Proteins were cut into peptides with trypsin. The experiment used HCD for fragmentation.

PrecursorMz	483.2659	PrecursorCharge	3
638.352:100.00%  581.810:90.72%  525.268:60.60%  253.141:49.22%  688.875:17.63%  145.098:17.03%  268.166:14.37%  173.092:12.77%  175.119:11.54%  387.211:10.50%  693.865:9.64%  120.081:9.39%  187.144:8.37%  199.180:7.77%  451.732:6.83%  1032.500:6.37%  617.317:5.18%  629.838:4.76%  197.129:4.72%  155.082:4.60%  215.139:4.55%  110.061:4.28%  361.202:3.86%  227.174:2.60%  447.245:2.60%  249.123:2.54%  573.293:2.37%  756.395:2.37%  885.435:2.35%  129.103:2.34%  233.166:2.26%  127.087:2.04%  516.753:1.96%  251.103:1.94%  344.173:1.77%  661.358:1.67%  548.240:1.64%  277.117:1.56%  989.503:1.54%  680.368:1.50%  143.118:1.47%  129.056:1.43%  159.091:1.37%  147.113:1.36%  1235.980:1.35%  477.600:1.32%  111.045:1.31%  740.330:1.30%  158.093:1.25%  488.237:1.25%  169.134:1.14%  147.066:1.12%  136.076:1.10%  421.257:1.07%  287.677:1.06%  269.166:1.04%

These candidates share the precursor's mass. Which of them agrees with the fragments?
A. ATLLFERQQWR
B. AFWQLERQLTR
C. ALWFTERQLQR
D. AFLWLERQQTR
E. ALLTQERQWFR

A, sequence ATLLFERQQWR.

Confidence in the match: near certain
Interpreted peaks:
mz,ion
120.08,immonium F
145.10,a2
155.08,b2-H2O
158.09,y1-NH3
159.09,immonium W
173.09,b2
175.12,y1
187.14,TL-CO internal
197.13,TL-H2O internal
199.18,LL-CO internal
215.14,TL internal
227.17,LL internal
249.12,FE-CO internal
268.17,b3-H2O
277.12,FE internal
344.17,y2-NH3
361.20,y2
387.21,y5^2
451.73,y6^2
516.75,y7-NH3^2
525.27,y7^2
573.29,y8-NH3^2
581.81,y8^2
617.32,y4
629.84,y9-NH3^2
638.35,y9^2
680.37,y10-NH3^2
688.88,y10^2
756.40,y5-NH3
885.44,y6-NH3
1032.50,y7-NH3